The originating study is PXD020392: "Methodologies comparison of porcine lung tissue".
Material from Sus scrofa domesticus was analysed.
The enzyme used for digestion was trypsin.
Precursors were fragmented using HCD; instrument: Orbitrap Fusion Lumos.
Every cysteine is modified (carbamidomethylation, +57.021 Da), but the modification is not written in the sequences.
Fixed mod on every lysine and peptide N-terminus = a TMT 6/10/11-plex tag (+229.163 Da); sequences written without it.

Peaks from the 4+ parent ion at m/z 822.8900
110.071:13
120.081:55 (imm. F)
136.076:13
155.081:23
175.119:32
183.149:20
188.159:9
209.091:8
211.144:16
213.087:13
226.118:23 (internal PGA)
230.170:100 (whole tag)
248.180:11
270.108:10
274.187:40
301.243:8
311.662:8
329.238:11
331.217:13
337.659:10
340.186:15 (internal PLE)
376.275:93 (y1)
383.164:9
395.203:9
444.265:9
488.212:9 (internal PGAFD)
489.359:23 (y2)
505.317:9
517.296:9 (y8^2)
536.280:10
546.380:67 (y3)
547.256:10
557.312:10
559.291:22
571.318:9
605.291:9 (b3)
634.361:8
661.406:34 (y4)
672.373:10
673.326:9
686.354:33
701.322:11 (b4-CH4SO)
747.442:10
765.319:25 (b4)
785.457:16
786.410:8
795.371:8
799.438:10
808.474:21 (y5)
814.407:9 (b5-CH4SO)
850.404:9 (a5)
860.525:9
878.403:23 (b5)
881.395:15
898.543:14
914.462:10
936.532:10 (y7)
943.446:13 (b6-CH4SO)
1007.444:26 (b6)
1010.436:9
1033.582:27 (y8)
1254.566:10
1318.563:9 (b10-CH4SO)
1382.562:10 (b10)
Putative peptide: NM(+15.99)NCIEM(+15.99)GGNPLENSGFEPGAFDGLK
Chance of being right: 0.90
Molecular formula: C134[13C]8H220N34[15N]2O47S3; Calculated mass: 3287.5303 Da; Matched intensity: 54%; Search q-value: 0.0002; Measured neutral mass: 3287.531 Da; Residues the ladder does not order: N1-N3, M7-N10, P11-E18, G20-A21
Likely co-fragmented peptide: VDDLLIIEEK/2 at m/z 823.00, with b2 444.265, y2 505.317, b3 559.291, y3 634.361, b4 672.373, y4 747.442, b5 785.457, y5 860.525, b6 898.543